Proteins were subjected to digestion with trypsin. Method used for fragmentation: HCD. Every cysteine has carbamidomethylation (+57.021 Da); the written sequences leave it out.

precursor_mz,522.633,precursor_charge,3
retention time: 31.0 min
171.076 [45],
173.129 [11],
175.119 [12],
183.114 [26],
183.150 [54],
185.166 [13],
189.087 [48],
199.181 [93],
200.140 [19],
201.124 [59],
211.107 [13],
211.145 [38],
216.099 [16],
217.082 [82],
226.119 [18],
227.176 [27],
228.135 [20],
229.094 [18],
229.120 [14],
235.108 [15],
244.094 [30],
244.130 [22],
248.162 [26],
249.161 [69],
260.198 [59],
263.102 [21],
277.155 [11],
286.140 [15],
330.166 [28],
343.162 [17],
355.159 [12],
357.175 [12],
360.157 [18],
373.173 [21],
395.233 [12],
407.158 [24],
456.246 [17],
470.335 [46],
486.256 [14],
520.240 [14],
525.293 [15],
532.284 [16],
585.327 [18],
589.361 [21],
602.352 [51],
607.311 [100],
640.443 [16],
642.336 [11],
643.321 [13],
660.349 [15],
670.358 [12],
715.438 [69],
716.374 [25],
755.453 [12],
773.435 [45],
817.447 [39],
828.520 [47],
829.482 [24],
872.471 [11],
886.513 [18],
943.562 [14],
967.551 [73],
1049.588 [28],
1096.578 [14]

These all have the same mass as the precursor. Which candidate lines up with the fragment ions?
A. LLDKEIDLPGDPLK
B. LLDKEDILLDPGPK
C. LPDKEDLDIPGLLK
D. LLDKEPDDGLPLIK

The answer is D, LLDKEPDDGLPLIK. Count the b and y ions that match: 5 for A, 4 for B, 4 for C and 8 for D.

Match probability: 0.99
Assignments:
- 199.181: a2
- 227.176: b2
- 260.198: y2
- 470.335: y4
- 640.443: y6
- 670.358: y12++
- 755.453: y7
- 967.551: y9
- 1096.578: y10